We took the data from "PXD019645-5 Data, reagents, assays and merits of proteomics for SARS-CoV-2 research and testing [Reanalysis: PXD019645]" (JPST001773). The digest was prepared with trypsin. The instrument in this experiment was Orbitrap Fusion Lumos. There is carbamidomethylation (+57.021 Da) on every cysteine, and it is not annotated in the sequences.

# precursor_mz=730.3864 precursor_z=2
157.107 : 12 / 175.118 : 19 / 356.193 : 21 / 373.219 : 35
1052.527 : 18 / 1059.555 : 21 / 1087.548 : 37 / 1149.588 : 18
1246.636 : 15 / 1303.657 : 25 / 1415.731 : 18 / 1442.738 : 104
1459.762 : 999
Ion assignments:
- 175.12: y1
- 373.22: y3
- 1052.53: y10
- 1149.59: y11
- 1246.64: y12
- 1303.66: y13
- 1087.55: b11
- 157.11: y1-H2O
- 356.19: y3-NH3
- 1059.56: a11
- 1459.76: precursor
Proposed peptide: RGPPPPPTASEPTR
Conf.: probable
Modified residues: none
Elemental formula: C63H102N20O20
Matched intensity: 91%
Bond coverage: 6 of 13
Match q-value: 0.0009
Measured neutral mass: 1458.758 Da